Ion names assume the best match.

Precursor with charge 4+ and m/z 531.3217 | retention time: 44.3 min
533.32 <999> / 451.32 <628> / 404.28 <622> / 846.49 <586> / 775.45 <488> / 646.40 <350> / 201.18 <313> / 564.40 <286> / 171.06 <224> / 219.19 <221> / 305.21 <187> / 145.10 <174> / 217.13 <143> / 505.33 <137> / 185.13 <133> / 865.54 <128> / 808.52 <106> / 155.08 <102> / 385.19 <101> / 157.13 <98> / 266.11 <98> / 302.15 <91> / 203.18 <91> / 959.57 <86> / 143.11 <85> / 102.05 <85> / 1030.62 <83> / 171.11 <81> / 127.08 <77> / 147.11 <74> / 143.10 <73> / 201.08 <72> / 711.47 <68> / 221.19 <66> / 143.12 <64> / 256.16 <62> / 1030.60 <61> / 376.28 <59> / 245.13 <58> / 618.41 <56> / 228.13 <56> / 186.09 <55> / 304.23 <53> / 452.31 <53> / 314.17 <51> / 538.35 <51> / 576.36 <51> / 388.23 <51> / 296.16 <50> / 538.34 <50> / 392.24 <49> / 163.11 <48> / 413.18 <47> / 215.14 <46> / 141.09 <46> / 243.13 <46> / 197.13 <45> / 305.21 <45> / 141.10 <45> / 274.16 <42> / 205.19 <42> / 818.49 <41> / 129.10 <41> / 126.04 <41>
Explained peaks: y1 451.32; y2 564.40; y3 711.47; y4 808.52; y5 865.54; b1 404.28; b2 533.32; b3 646.40; b4 775.45; b5 846.49; b6 959.57; b7 1030.60; a2 505.33; a3 618.41; a5 818.49; int. AV-CO 143.12; int. GP 155.08; int. AI-CO 157.13; int. AV 171.11; int. AI 185.13; int. QG 186.09; int. EA 201.08; int. PF-CO 217.13; int. VQ 228.13; int. EI 243.13; int. PF 245.13; int. GPF 302.15; E immonium 102.05; intact tag 305.21
Best candidate: (+304.21)-VEIEAIAVQGPFIK(+304.21) 0.99
Calculated mass: 2121.2659 Da
Precursor mass error: -3.9 ppm
Explained intensity: 68%
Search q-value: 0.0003
Taxon: Mus musculus
Precursor neutral mass: 2121.258 Da

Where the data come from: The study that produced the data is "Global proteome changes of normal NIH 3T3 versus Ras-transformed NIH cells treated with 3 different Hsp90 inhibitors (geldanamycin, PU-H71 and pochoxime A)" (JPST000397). The sample under study is from Mus musculus. Recorded for this sample: material: cultured fibroblast cells; time: 24 h treatment; medium: DMEM with 10% fetal bovine serum; mixed in run: normal NIH-3T3 and Ras-transformed NIH-3T3 cells treated with vehicle (DMSO), geldanamycin, PU-H71 or pochoxime A. The digestion used trypsin. MS used: TripleTOF 5600.